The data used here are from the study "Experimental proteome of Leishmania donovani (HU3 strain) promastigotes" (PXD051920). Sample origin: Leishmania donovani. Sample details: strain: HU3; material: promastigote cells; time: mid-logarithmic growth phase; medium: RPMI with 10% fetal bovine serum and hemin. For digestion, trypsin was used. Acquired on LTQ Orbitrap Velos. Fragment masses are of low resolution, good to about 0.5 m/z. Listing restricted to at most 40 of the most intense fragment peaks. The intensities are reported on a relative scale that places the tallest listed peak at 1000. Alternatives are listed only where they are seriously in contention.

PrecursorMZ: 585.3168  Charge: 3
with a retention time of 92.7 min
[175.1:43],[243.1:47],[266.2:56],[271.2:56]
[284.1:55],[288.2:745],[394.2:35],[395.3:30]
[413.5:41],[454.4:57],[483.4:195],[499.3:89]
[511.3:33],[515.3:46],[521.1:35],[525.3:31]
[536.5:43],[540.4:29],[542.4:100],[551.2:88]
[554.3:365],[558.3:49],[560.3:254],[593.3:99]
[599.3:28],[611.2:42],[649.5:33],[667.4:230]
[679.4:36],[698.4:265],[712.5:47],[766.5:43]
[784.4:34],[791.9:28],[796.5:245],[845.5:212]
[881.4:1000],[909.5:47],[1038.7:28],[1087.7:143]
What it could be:
1) RVENAQFLEIAAQHK (near certain, 99%)
Mods: none | Formula: C77H124N24O23 | Theoretical neutral mass: 1752.9271 Da | Mass error: +0.8 ppm | Neutral mass: 1752.929 Da
Peak assignments:
284.1  y2
394.2  y3-H2O
483.4  y4
499.3  b4
542.4  a5
554.3  y5
593.3  y10 2+
667.4  y6
698.4  b6
796.5  y7
845.5  b7
909.5  y8
1038.7  y9-H2O
1087.7  b9